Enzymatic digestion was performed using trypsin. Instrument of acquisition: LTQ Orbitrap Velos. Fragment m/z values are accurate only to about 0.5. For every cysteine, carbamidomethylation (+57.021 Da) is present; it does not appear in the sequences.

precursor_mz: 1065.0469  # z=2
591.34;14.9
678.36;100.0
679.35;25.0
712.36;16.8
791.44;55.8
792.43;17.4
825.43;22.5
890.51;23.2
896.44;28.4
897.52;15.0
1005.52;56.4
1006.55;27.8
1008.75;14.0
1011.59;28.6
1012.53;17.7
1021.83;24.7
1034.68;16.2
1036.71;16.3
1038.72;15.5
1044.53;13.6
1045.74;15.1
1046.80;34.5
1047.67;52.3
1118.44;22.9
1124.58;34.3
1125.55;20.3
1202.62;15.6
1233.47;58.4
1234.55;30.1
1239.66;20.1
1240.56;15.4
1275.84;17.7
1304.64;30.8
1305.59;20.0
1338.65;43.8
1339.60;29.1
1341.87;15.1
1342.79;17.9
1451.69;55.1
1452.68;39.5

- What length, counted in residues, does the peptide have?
  Its length is 19 residues.

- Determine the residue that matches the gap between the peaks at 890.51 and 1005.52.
  Gap 115.01: aspartate (D), residue mass 115.03.

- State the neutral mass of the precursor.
  The neutral mass is 2128.079 Da, from (m/z − 1.00728) × 2.

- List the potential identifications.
  1. [Acetyl]-AQLLEDLADLDVLSTDDLK 85%

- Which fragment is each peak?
  678.36 is y6, 1233.47 is y11, 1005.52 is y9, 791.44 is y7, 1451.69 is b13, 1338.65 is b12, 1452.68 is b13 13C, 1124.58 is b10, 1304.64 is y12, 1234.55 is y11 13C, 1339.60 is b12 13C, 1011.59 is b9, 896.44 is b8, 1006.55 is y9 13C, 679.35 is y6 13C, 890.51 is y8, 825.43 is b7, 1125.55 is b10 13C, 1239.66 is b11, 1305.59 is y12 13C, 1012.53 is b9 13C, 792.43 is y7 13C, 712.36 is b6, 1240.56 is b11 13C, 897.52 is b8 13C, 591.34 is y5, 1008.75 is y18(2+)

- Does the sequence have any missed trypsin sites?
  No missed cleavages.